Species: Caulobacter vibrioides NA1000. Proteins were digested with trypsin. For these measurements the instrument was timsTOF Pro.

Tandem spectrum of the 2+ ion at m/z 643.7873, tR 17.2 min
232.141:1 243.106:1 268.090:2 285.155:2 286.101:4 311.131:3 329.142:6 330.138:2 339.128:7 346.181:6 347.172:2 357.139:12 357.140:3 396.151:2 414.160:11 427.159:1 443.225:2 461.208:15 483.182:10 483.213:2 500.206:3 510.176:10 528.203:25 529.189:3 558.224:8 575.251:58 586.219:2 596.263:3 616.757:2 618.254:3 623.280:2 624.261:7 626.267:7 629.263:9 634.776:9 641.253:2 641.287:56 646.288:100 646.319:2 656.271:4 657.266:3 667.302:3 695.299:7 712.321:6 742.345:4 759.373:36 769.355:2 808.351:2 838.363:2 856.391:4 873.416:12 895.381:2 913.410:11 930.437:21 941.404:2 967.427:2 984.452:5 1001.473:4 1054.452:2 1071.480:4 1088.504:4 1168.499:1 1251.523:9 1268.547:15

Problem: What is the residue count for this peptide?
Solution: It contains 13 residues.

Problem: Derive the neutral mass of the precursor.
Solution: With 1.00728 as the proton mass, (m/z − 1.00728) × 2 = 1285.560 Da.

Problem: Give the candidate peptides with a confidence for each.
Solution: [Gln->pyro-Glu]-QSSAGNLANDNGR
Probability correct: 99%

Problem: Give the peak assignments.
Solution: 646.288 = y6, 575.251 = y5, 641.287 = b7, 759.373 = y7, 528.203 = b6, 930.437 = y9, 461.208 = y4, 873.416 = y8, 913.410 = y9-NH3, 414.160 = b5, 634.776 = precursor-H2O++, 629.263 = y6-NH3, 558.224 = y5-NH3, 339.128 = b4-H2O, 695.299 = b8-NH3, 624.261 = b7-NH3, 346.181 = y3, 329.142 = a4, 712.321 = b8, 984.452 = y10-NH3, 286.101 = b3, 1071.480 = y11-NH3, 856.391 = y8-NH3, 1001.473 = y10, 742.345 = y7-NH3, 1088.504 = y11, 500.206 = a6, 357.140 = b4, 268.090 = b3-H2O, 285.155 = internal GNL, 330.138 = internal SAGN, 396.151 = b5-H2O, 623.280 = b7-H2O, 808.351 = b9-H2O, 232.141 = y2, 243.106 = internal AGN

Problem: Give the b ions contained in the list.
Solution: b3, b4, b5, b6, b7 and b8.

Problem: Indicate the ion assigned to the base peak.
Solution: Peak at m/z 646.288, assigned y6: the last 6 residues (ANDNGR), charge 1+.